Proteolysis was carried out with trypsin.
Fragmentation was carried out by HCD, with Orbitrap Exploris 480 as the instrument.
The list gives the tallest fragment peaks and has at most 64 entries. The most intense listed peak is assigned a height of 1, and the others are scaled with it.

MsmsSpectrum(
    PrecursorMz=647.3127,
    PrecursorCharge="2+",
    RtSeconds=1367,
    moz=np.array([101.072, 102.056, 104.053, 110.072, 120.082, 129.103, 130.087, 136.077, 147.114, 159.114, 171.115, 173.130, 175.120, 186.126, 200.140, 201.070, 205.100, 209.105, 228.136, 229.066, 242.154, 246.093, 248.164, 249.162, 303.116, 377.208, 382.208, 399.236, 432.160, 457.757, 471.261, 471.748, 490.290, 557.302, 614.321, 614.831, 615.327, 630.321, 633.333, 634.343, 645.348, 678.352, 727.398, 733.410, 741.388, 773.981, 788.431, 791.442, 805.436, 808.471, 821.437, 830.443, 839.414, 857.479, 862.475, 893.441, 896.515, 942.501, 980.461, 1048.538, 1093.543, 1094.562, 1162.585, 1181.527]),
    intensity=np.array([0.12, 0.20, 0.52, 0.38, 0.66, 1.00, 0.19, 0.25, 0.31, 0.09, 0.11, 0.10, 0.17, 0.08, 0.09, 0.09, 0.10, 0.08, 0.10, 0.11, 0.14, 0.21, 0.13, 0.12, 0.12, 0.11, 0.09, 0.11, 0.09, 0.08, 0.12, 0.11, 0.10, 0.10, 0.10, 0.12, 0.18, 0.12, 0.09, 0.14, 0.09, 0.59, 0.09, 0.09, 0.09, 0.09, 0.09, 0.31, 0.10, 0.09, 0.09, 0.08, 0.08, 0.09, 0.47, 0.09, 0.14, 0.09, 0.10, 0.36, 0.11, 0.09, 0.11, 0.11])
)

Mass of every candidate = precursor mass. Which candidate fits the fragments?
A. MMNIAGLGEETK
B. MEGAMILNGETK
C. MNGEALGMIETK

Chosen: C (MNGEALGMIETK).

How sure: very high, 99%
Explained peaks: 102.06 is immonium E, 104.05 is immonium M, 129.10 is y(1)-H2O, 130.09 is y(1)-NH3, 147.11 is y(1), 229.07 is b(2)-NH3, 242.15 is int ALG, 246.09 is b(2), 248.16 is y(2), 303.12 is b(3), 377.21 is y(3), 432.16 is b(4), 490.29 is y(4), 678.35 is y(6), 791.44 is y(7), 862.48 is y(8), 1048.54 is y(10), 1162.59 is y(11)